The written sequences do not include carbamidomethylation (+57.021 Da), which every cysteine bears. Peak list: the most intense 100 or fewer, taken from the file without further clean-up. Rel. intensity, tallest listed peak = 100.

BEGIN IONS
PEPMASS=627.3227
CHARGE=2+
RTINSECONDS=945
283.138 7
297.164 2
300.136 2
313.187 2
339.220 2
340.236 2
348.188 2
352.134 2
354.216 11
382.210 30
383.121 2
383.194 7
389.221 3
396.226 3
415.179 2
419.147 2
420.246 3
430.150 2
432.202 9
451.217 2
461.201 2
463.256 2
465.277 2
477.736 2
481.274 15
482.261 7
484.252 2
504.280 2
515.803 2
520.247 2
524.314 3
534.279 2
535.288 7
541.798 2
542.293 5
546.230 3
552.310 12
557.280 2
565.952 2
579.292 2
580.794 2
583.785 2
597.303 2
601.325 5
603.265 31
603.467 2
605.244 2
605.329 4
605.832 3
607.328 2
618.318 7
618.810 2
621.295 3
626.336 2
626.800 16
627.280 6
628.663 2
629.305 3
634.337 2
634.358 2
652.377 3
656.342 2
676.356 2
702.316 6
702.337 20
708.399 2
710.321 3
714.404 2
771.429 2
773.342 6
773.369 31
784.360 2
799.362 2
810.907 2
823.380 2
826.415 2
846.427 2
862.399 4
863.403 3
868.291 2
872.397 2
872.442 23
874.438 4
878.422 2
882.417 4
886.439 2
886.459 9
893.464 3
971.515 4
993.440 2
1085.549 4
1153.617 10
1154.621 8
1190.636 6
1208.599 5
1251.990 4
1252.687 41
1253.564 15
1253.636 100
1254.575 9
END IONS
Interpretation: PANVVAVGNPCR 99%
PTMs: only the fixed ones | Chemical formula: C52H88N18O16S | Calculated mass: 1252.6346 Da | Cleavages seen: 8 of 11 | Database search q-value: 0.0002 | Protein match: Acetyltransferase (Amuc_0384, B2UNB1) | Position in protein: 169-180 | Protein's organism: Akkermansia muciniphila | Measured neutral mass: 1252.631 Da | Cleavage: one end was not made by the enzyme | Order taken from the database: P1-A2, P10-R12
What each peak is: 432.202 -> y_3 +PCR, 603.265 -> y_5 +GN, 702.337 -> y_6 +V, 773.369 -> y_7 +A, 872.442 -> y_8 +V, 971.515 -> y_9 +V, 1085.549 -> y_10 +N, 283.138 -> b_3 +PAN, 382.210 -> b_4 +V, 481.274 -> b_5 +V, 552.310 -> b_6 +A, 708.399 -> b_8 +VG, 415.179 -> y_3-NH3, 477.736 -> y_9-NH3++, 463.256 -> b_5-H2O, 535.288 -> b_6-NH3, 634.358 -> b_7-NH3, 524.314 -> a_6, 618.318 -> parent-H2O++, 618.810 -> parent-NH3++, 1253.636 -> parent, 313.187 -> NVV internal

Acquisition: In terms of species, the sample is from Akkermansia muciniphila ATCC BAA-835. Experimental condition: strain: ATCC BAA-835; treatment: monoculture; medium: BHI base medium; material: cell pellet; time: 24 h. Digested with trypsin. Instrument used: timsTOF Pro.